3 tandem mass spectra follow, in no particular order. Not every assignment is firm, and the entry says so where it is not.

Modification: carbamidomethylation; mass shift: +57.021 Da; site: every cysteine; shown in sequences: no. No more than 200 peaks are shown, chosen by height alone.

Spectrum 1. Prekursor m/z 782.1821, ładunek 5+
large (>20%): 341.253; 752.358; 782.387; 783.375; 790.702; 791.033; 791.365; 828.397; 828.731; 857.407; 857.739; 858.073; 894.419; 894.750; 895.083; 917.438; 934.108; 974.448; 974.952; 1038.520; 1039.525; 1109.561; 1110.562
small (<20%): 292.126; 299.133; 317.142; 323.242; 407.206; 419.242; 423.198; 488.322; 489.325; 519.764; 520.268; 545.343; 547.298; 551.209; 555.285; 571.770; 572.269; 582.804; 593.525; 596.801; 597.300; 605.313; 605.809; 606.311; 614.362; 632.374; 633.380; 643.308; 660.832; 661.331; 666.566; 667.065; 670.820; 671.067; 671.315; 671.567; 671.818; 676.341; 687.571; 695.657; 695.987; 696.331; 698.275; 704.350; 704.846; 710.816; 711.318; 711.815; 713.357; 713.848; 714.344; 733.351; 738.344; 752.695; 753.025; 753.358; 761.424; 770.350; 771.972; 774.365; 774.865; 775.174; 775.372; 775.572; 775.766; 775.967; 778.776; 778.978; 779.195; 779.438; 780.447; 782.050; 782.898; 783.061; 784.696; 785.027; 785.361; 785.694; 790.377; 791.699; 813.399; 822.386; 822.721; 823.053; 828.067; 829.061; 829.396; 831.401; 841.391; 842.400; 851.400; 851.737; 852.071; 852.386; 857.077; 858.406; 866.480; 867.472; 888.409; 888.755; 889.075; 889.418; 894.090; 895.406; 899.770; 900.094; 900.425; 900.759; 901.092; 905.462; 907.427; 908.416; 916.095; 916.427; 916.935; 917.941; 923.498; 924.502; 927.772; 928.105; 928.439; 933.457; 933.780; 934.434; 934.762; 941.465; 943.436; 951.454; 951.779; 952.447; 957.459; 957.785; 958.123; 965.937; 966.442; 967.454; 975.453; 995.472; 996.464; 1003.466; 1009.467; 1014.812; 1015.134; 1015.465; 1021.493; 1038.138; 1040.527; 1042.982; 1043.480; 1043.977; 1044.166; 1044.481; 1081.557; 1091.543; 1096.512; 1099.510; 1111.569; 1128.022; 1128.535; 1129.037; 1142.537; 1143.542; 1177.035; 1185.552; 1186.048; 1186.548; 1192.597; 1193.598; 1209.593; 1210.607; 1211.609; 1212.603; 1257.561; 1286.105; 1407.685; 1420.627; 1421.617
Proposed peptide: KLVFGSFSGDATQSLNGLHN[Deamidated]GNLKYDSNQHEQLMR [very likely]; or KLVFGSFSGDATQSLNGLHNGN[Deamidated]LKYDSNQHEQLMR [long shot]
Chemical formula: C168H260N50O56S
Calculated monoisotopic mass: 3905.8755 Da
Neutral mass: 3905.874 Da
Peaks accounted for, taking the likeliest candidate: 292.126 int FGS, 323.242 b(3)-H2O, 341.253 b(3), 407.206 y(6)^2+, 419.242 y(3), 423.198 int GLHN[Deamidated], 488.322 b(4), 489.325 b(4) isotope, 519.764 b(10)^2+, 520.268 b(10)^2+ isotope, 545.343 b(5), 547.298 y(4), 555.285 b(11)^2+, 571.770 y(9)^2+, 572.269 y(9)^2+ isotope, 596.801 b(12)-H2O^2+, 597.300 b(12)-H2O^2+ isotope, 605.809 b(12)^2+, 606.311 b(12)^2+ isotope, 614.362 b(6)-H2O, 632.374 b(6), 633.380 b(6) isotope, 660.832 b(13)-H2O^2+, 661.331 b(13)-H2O^2+ isotope, 676.341 y(5), 695.657 y(17)^3+, 695.987 y(17)^3+ isotope, 704.350 b(14)-H2O^2+, 704.846 b(14)-NH3^2+, 710.816 y(11)^2+, 711.318 y(11)^2+ isotope, 711.815 y(11)^2+ 2nd isotope, 713.357 b(14)^2+, 733.351 y(18)^3+, 752.358 y(19)^3+, 752.695 y(19)^3+ isotope, 753.025 y(19)^3+ 2nd isotope, 753.358 y(19)^3+ 3rd isotope, 761.424 b(7)-H2O, 774.865 y(12)^2+, 775.372 y(12)^2+ isotope, 778.776 p-NH3^5+, 778.978 p-NH3^5+ isotope, 779.438 b(7), 780.447 b(7) isotope, 790.377 y(20)^3+, 813.399 y(6), 828.067 y(21)^3+, 831.401 y(13)^2+, 857.077 y(22)^3+, 866.480 b(8), 899.770 y(23)^3+, 908.416 y(15)-NH3^2+, 916.935 y(15)^2+, 917.438 y(15)^2+ isotope, 917.941 y(15)^2+ 2nd isotope, 923.498 b(9), 924.502 b(9) isotope, 933.457 y(24)^3+, 941.465 y(7), 951.454 b(27)^3+, 965.937 y(16)-NH3^2+, 966.442 y(16)-NH3^2+ isotope, 974.448 y(16)^2+, 974.952 y(16)^2+ isotope, 975.453 y(16)^2+ 2nd isotope, 995.472 y(26)^3+, 1021.493 b(10)-NH3, 1038.520 b(10), 1039.525 b(10) isotope, 1040.527 b(10) 2nd isotope, 1042.982 y(17)^2+, 1043.480 y(17)^2+ isotope, 1043.977 y(17)^2+ 2nd isotope, 1044.481 y(17)^2+ 3rd isotope, 1091.543 b(11)-H2O, 1099.510 y(18)^2+, 1109.561 b(11), 1110.562 b(11) isotope, 1111.569 b(11) 2nd isotope, 1128.022 y(19)^2+, 1142.537 y(9), 1143.542 y(9) isotope, 1192.597 b(12)-H2O, 1193.598 b(12)-H2O isotope, 1210.607 b(12), 1211.609 b(12) isotope, 1212.603 b(12) 2nd isotope, 1257.561 y(10), 1407.685 b(14)-H2O, 1420.627 y(11)

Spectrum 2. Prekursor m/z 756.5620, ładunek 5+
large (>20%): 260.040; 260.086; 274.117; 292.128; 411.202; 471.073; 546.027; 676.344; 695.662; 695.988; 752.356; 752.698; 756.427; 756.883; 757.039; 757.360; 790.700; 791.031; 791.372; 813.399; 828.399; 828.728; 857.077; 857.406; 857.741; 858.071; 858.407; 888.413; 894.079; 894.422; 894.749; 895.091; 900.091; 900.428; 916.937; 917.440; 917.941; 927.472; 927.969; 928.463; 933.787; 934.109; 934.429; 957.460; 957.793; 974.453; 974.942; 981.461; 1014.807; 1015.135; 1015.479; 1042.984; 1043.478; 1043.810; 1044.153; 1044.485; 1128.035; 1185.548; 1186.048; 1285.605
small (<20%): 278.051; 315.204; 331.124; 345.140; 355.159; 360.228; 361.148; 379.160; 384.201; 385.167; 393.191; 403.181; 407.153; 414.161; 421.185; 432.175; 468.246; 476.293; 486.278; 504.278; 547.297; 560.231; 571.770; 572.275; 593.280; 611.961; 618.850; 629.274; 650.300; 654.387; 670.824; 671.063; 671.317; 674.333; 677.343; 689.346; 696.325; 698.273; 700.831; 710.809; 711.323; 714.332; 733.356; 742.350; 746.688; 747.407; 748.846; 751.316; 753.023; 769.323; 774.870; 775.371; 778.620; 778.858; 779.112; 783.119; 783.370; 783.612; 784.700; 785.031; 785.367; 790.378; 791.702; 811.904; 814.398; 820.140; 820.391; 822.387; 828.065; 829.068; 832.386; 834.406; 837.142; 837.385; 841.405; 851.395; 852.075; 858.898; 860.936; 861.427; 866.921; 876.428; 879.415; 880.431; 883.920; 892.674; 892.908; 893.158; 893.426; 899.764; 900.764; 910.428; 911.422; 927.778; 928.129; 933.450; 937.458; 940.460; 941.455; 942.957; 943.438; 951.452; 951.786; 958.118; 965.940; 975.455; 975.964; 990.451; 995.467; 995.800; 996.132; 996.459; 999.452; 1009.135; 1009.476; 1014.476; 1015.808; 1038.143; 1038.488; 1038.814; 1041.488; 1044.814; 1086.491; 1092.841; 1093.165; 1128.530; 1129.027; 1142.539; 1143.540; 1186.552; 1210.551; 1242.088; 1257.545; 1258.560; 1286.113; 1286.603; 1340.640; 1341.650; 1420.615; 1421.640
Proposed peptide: LVFGSFSGDATQSLNGLHN[Deamidated]GNLKYDSNQHEQLMR [very likely]
Chemical formula: C162H248N48O55S
Calculated monoisotopic mass: 3777.7805 Da
Neutral mass: 3777.774 Da
Peaks accounted for: 260.086 int SGD, 274.117 int FGS-H2O, 292.128 int FGS, 331.124 int SGDA, 345.140 int GDAT, 360.228 b(3), 379.160 int GSFS, 407.153 int FSGD, 486.278 b(5)-H2O, 504.278 b(5), 547.297 y(4), 571.770 y(9)^2+, 572.275 y(9)^2+ isotope, 629.274 y(10)^2+, 676.344 y(5), 677.343 y(5) isotope, 695.662 y(17)^3+, 710.809 y(11)^2+, 733.356 y(18)^3+, 752.356 y(19)^3+, 774.870 y(12)^2+, 775.371 y(12)^2+ isotope, 790.378 y(20)^3+, 813.399 y(6), 814.398 y(6) isotope, 822.387 y(13)-H2O^2+, 828.065 y(21)^3+, 841.405 b(24)^3+, 857.077 y(22)^3+, 879.415 y(14)-H2O^2+, 888.413 y(14)^2+, 899.764 y(23)^3+, 900.091 y(23)^3+ isotope, 900.428 y(23)^3+ 2nd isotope, 900.764 y(23)^3+ 3rd isotope, 910.428 b(9), 916.937 y(15)^2+, 917.440 y(15)^2+ isotope, 917.941 y(15)^2+ 2nd isotope, 933.450 y(24)^3+, 933.787 y(24)^3+ isotope, 941.455 y(7), 965.940 y(16)-NH3^2+, 974.453 y(16)^2+, 981.461 b(10), 995.467 y(26)^3+, 995.800 y(26)^3+ isotope, 996.132 y(26)^3+ 2nd isotope, 996.459 y(26)^3+ 3rd isotope, 1014.476 y(27)^3+, 1014.807 y(27)^3+ isotope, 1015.135 y(27)^3+ 2nd isotope, 1042.984 y(17)^2+, 1043.478 y(17)^2+ isotope, 1128.035 y(19)^2+, 1128.530 y(19)^2+ isotope, 1129.027 y(19)^2+ 2nd isotope, 1142.539 y(9), 1143.540 y(9) isotope, 1210.551 b(12), 1257.545 y(10), 1340.640 y(23)-NH3^2+, 1420.615 y(11)

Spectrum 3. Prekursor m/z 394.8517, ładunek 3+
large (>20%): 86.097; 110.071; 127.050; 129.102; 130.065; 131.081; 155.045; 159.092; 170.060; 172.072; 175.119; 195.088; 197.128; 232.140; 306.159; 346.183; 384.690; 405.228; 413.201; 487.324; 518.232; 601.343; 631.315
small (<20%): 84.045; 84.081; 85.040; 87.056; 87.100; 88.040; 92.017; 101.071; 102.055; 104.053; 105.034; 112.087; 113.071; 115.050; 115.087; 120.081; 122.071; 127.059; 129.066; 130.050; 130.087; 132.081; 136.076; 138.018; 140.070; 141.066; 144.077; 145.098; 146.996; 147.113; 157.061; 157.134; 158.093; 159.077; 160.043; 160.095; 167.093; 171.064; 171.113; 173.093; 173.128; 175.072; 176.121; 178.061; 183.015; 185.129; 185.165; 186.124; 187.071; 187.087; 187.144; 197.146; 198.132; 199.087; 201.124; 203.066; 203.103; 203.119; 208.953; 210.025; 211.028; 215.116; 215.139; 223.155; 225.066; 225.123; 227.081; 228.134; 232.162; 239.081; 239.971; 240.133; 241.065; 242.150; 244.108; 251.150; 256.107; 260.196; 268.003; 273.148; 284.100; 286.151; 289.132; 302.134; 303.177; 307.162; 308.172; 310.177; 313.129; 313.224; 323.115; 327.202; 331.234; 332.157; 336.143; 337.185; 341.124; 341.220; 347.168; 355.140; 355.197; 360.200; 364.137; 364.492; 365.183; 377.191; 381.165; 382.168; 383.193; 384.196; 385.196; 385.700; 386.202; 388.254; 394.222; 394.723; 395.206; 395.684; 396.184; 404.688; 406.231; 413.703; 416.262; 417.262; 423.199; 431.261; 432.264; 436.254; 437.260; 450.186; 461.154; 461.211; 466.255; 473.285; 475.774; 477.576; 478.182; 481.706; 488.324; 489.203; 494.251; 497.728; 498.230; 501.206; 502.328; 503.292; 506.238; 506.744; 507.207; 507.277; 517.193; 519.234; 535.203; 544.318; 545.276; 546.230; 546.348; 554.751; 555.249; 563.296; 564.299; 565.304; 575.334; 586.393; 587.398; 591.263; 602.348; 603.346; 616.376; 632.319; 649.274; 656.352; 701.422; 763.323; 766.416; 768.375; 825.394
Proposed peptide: GNWGHIGNN[Deamidated]GR [likely]; or GNWGHIGN[Deamidated]NGR [long shot]
Neutral mass: 1181.533 Da
Peaks accounted for, taking the likeliest candidate: 86.097 immonium L/I, 87.056 immonium N, 87.100 immonium L/I isotope, 110.071 immonium H, 112.087 immonium R-NH3, 144.077 a(2), 155.045 b(2)-NH3, 158.093 y(1)-NH3, 159.092 immonium W, 160.095 immonium W isotope, 167.093 int GH-CO, 171.113 int IG, 172.072 b(2), 175.119 y(1), 176.121 y(1) isotope, 195.088 int GH, 215.116 y(2)-NH3, 223.155 int HI-CO, 232.140 y(2), 244.108 int WG, 251.150 int HI, 308.172 int GHI, 341.124 b(3)-NH3, 347.168 y(3), 381.165 int WGH, 382.168 int WGH isotope, 384.690 y(7)^2+, 404.688 y(8)-NH3^2+, 413.201 y(8)^2+, 413.703 y(8)^2+ isotope, 461.211 y(4), 494.251 int WGHI, 497.728 y(9)-NH3^2+, 498.230 y(9)-NH3^2+ isotope, 501.206 y(5)-NH3, 506.238 y(9)^2+, 506.744 y(9)^2+ isotope, 518.232 y(5), 519.234 y(5) isotope, 535.203 b(5)-NH3, 554.751 y(10)-NH3^2+, 555.249 y(10)-NH3^2+ isotope, 631.315 y(6), 632.319 y(6) isotope, 768.375 y(7), 825.394 y(8)

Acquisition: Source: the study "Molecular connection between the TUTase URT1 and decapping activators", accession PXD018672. The material is from Arabidopsis thaliana. Proteins were cut into peptides with trypsin.